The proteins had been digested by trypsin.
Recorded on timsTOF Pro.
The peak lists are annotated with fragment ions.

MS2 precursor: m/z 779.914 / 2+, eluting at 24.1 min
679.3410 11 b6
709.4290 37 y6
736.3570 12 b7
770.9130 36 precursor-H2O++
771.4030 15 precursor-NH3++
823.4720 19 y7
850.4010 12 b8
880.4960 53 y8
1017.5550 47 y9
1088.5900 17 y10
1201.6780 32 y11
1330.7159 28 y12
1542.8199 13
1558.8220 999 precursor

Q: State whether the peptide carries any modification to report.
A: No, there is none to report.

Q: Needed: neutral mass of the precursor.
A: 1557.813 Da, the result of (m/z minus 1.00728) times 2.

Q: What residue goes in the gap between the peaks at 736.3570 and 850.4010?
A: A difference of 114.0440 is observed; it matches asparagine (N), residue mass 114.0429.

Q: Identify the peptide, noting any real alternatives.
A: EVEIAHGNPLLNPR (prob. 99%)

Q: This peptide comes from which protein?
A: Cwf15/Cwc15 cell cycle control protein (PDIGIT_LOCUS10433, A0A9W4UME5), residues 176 to 189.

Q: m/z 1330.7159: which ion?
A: Ion y12 is the peak at m/z 1330.7159: the last 12 residues (EIAHGNPLLNPR), charge 1+.

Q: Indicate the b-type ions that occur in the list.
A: b6, b7 and b8.

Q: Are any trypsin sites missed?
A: None were missed.